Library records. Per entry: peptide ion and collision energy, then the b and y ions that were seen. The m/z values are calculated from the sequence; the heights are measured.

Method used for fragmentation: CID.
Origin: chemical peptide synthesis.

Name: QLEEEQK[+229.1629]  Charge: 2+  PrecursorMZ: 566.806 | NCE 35
<peaks>
376.276 100% <y1+>
504.334 91% <y2+>
633.377 46% <y3+>
891.462 29% <y5+>
762.419 26% <y4+>
446.235 15% <y5++>
629.278 14% <b5+>
500.235 12% <b4+>
242.150 10% <b2+>
371.193 10% <b3+>
757.336 10% <b6+>
502.777 7% <y6++>
381.713 6% <y4++>
</peaks>

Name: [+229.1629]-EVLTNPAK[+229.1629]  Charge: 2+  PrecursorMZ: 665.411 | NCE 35
<peaks>
544.366 100% <y3+>
786.456 58% <b5+>
571.365 53% <b3+>
759.456 52% <y5+>
872.540 48% <y6+>
359.213 46% <b1+>
458.281 46% <b2+>
376.276 36% <y1+>
971.609 36% <y7+>
658.409 30% <y4+>
954.546 16% <b7+>
672.413 13% <b4+>
447.313 6% <y2+>
883.509 5% <b6+>
</peaks>

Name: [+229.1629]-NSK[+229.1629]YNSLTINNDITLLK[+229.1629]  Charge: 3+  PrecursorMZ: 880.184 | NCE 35
<peaks>
911.989 100% <b12++>
683.890 63% <b8++>
968.531 57% <b13++>
703.492 56% <y4+>
797.454 54% <b10++>
816.576 40% <y5+>
740.432 34% <b9++>
1019.055 34% <b14++>
489.360 33% <y2+>
1159.688 33% <y8+>
1132.139 29% <b16++>
854.475 26% <b11++>
602.444 24% <y3+>
633.366 24% <b7++>
1075.597 23% <b15++>
376.276 21% <y1+>
576.824 16% <b6++>
931.603 13% <y6+>
1272.772 11% <y9+>
844.493 10% <y13++>
1373.820 10% <y10+>
533.308 7% <b5++>
1065.609 7% <b5+>
1265.725 7% <b7+>
1366.773 7% <b8+>
1479.857 6% <b9+>
788.503 5% <b3+>
951.566 4% <b4+>
1152.641 4% <b6+>
344.213 3% <b1+>
476.287 3% <b4++>
787.472 2% <y12++>
926.025 2% <y14++>
1045.646 2% <y7+>
1148.170 2% <y16++>
1486.904 1% <y11+>
1573.936 1% <y12+>
1593.900 1% <b10+>
</peaks>

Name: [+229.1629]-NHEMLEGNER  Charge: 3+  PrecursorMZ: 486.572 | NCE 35
<peaks>
371.181 100% <b4++>
305.661 98% <b3++>
604.269 59% <y5+>
475.226 58% <y4+>
717.353 42% <y6+>
427.723 35% <b5++>
848.393 21% <y7+>
610.315 14% <b3+>
241.140 13% <b2++>
642.298 11% <b9++>
359.180 7% <y6++>
424.700 7% <y7++>
741.355 7% <b4+>
175.119 5% <y1+>
344.213 4% <b1+>
418.204 4% <y3+>
304.162 3% <y2+>
520.755 3% <b7++>
577.777 3% <b8++>
492.245 1% <b6++>
557.751 1% <y9++>
854.439 1% <b5+>
977.436 1% <y8+>
</peaks>

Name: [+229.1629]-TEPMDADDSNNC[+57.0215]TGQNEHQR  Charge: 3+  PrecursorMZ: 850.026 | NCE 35
<peaks>
803.381 100% <b5+>
722.803 89% <y12++>
1104.472 79% <b8+>
989.445 68% <b7+>
780.316 64% <y13++>
868.402 56% <y7+>
873.348 50% <y15++>
460.260 49% <b2+>
683.322 49% <y5+>
969.450 49% <y8+>
1123.450 47% <b18++>
1187.479 46% <b19++>
440.236 42% <y3+>
688.354 34% <b4+>
874.418 34% <b6+>
1044.908 27% <y18++>
569.279 26% <y4+>
622.265 26% <y10++>
1129.480 26% <y9+>
303.178 22% <y2+>
1305.547 21% <b10+>
1191.504 20% <b9+>
679.287 16% <y11++>
1419.590 16% <b11+>
1109.430 15% <y19++>
565.244 14% <y9++>
811.381 13% <y6+>
1243.523 12% <y10+>
485.228 10% <y8++>
1579.620 8% <b12+>
434.705 6% <y7++>
331.218 5% <b1+>
1357.566 5% <y11+>
1680.668 5% <b13+>
557.313 4% <b3+>
406.194 3% <y6++>
837.830 3% <y14++>
930.862 3% <y16++>
1444.598 3% <y12+>
1559.625 3% <y13+>
285.143 2% <y4++>
1737.689 2% <b14+>
1865.748 2% <b15+>
</peaks>

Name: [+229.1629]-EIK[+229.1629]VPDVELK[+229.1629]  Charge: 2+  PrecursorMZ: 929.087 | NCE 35
<peaks>
717.471 100% <y4+>
829.555 94% <b3+>
1140.703 76% <b6+>
749.984 34% <y9++>
489.360 33% <y2+>
1028.619 23% <y7+>
1368.814 22% <b8+>
376.276 19% <y1+>
570.855 12% <b6++>
1481.898 12% <b9+>
618.402 11% <y3+>
359.213 9% <b1+>
1385.877 9% <y8+>
684.911 8% <b8++>
693.442 8% <y8++>
1239.771 7% <b7+>
472.297 6% <b2+>
741.453 6% <b9++>
832.498 6% <y5+>
1498.961 6% <y9+>
465.279 2% <y6++>
620.389 2% <b7++>
1025.676 1% <b5+>
</peaks>

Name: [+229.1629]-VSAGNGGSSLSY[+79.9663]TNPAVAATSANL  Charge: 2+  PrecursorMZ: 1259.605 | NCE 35
<peaks>
1604.715 100% <b14+>
1871.874 95% <b17+>
914.494 52% <y10+>
647.336 47% <y7+>
1059.563 39% <b10+>
1942.911 30% <b18+>
1389.625 23% <b12+>
1490.673 23% <b13+>
1146.595 21% <b11+>
1459.646 16% <y14+>
859.447 13% <b8+>
658.372 12% <b5+>
1129.585 12% <y12+>
576.299 11% <y6+>
1028.537 11% <y11+>
1772.805 11% <b16+>
772.415 10% <b7+>
1372.614 10% <y13+>
505.262 9% <y5+>
946.479 9% <b9+>
715.394 6% <b6+>
746.404 6% <y8+>
1659.763 6% <y16+>
1746.795 5% <y17+>
1860.838 5% <y19+>
487.308 4% <b3+>
1572.731 4% <y15+>
1803.816 3% <y18+>
416.271 2% <b2+>
404.214 1% <y4+>
544.329 1% <b4+>
817.441 1% <y9+>
1701.768 1% <b15+>
</peaks>

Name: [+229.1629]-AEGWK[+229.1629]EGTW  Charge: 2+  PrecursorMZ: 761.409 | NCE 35
<peaks>
659.364 100% <b8++>
580.329 66% <b6++>
1092.568 45% <y7+>
515.808 41% <b5++>
430.250 40% <b2+>
608.840 40% <b7++>
301.207 21% <b1+>
849.467 19% <y5+>
1221.610 15% <y8+>
673.351 13% <b4+>
487.271 10% <b3+>
1035.546 10% <y6+>
1030.609 4% <b5+>
546.787 3% <y7++>
611.309 3% <y8++>
1159.651 3% <b6+>
1216.673 2% <b7+>
306.145 1% <y2+>
518.277 1% <y6++>
</peaks>

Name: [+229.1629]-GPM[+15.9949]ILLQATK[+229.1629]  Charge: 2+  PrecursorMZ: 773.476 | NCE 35
<peaks>
902.587 100% <y6+>
789.503 97% <y5+>
548.361 84% <y3+>
676.419 81% <y4+>
477.323 67% <y2+>
376.276 56% <y1+>
757.448 41% <b5+>
998.591 38% <b7+>
870.532 37% <b6+>
644.364 34% <b4+>
1015.671 28% <y7+>
1069.628 28% <b8+>
287.192 24% <b1+>
1170.675 20% <b9+>
1259.760 16% <y9+>
531.280 13% <b3+>
630.383 12% <y9++>
581.857 10% <y8++>
384.244 2% <b2+>
1162.707 2% <y8+>
</peaks>

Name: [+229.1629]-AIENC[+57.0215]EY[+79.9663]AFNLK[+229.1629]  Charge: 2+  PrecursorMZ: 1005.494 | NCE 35
<peaks>
376.276 100% <y1+>
946.450 85% <b6+>
543.334 63% <b3+>
1407.585 59% <b9+>
1467.654 59% <y9+>
821.508 52% <y5+>
1634.712 50% <b11+>
414.291 48% <b2+>
489.360 48% <y2+>
603.403 48% <y3+>
657.377 46% <b4+>
750.471 46% <y4+>
1064.538 46% <y6+>
1521.628 39% <b10+>
1189.480 30% <b7+>
1260.517 30% <b8+>
817.408 26% <b5+>
1709.781 24% <y11+>
301.207 20% <b1+>
734.331 15% <y9++>
855.394 15% <y11++>
1353.611 15% <y8+>
1596.697 13% <y10+>
677.309 11% <y8++>
798.852 4% <y10++>
1193.581 4% <y7+>
</peaks>